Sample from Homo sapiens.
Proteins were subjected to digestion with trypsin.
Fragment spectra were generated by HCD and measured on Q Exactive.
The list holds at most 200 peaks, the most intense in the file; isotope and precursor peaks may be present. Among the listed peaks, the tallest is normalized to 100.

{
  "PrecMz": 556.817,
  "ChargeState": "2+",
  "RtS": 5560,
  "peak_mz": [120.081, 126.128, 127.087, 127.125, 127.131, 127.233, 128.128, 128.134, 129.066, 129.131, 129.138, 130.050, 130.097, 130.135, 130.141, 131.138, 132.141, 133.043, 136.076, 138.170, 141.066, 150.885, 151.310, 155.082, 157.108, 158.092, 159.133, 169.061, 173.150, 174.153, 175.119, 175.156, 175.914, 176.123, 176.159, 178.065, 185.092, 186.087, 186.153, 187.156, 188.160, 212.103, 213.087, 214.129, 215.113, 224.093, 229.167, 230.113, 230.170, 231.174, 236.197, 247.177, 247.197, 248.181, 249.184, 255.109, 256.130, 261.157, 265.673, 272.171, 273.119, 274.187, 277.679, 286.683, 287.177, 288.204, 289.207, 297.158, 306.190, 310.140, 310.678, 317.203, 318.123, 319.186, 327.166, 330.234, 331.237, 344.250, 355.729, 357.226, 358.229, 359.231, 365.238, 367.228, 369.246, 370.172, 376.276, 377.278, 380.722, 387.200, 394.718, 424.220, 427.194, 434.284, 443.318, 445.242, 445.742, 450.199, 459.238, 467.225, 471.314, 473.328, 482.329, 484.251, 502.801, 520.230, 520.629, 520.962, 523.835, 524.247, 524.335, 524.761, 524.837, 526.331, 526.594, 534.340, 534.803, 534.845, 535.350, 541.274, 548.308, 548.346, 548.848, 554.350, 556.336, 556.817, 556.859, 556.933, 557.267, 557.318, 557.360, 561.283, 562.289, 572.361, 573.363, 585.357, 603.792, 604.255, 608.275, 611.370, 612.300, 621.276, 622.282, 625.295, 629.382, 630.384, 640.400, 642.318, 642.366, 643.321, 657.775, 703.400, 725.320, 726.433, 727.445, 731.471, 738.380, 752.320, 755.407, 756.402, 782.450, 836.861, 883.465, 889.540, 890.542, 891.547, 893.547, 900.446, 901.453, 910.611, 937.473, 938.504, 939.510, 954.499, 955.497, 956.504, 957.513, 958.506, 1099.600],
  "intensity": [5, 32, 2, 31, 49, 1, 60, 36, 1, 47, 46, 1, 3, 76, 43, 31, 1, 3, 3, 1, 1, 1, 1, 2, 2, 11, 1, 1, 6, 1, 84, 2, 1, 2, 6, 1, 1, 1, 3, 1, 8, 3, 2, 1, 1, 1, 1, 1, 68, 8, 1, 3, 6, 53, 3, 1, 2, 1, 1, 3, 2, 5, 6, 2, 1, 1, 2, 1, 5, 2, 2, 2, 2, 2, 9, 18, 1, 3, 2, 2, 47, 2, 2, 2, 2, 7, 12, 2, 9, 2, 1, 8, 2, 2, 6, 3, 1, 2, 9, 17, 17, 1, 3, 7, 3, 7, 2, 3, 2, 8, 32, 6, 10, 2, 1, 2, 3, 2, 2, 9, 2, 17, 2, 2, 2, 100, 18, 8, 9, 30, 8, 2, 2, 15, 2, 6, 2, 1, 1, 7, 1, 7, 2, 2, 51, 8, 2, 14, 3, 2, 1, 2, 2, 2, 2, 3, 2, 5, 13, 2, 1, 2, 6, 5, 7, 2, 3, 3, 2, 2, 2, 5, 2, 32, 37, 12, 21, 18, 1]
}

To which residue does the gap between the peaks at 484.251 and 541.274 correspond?
Observed 57.023, residue mass 57.021, matched to glycine (G).

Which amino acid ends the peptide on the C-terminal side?
Arginine, symbol R.

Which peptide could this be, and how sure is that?
(+229.16)-QITGPPDR
Confidence: very high

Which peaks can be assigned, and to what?
| m/z | ion |
|---|---|
| 126.128 | tag reporter |
| 127.087 | int(GP-CO) |
| 127.125 | tag reporter |
| 127.131 | tag reporter |
| 128.128 | tag reporter |
| 128.134 | tag reporter |
| 129.131 | tag reporter |
| 129.138 | tag reporter |
| 130.135 | tag reporter |
| 130.141 | tag reporter |
| 131.138 | tag reporter |
| 132.141 | tag reporter 13C |
| 155.082 | int(GP) |
| 157.108 | y1-H2O |
| 158.092 | y1-NH3 |
| 175.119 | y1 |
| 176.123 | y1 13C |
| 185.092 | int(PD-CO) |
| 213.087 | int(PD) |
| 230.170 | intact tag |
| 231.174 | intact tag 13C |
| 256.130 | int(TGP) |
| 273.119 | y2-NH3 |
| 310.140 | int(PPD) |
| 330.234 | a1 |
| 331.237 | a1 13C |
| 358.229 | b1 |
| 359.231 | b1 13C |
| 370.172 | y3-NH3 |
| 387.200 | y3 |
| 443.318 | a2 |
| 467.225 | y4-NH3 |
| 471.314 | b2 |
| 484.251 | y4 |
| 524.247 | y5-NH3 |
| 541.274 | y5 |
| 548.308 | parent-NH3^2+ |
| 554.350 | b3-H2O |
| 556.817 | parent^2+ |
| 572.361 | b3 |
| 573.363 | b3 13C |
| 611.370 | b4-H2O |
| 625.295 | y6-NH3 |
| 629.382 | b4 |
| 630.384 | b4 13C |
| 642.318 | y6 |
| 643.321 | y6 13C |
| 726.433 | b5 |
| 738.380 | y7-NH3 |
| 755.407 | y7 |
| 938.504 | b7 |
| 939.510 | b7 13C |

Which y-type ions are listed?
y1, y3, y4, y5, y6 and y7.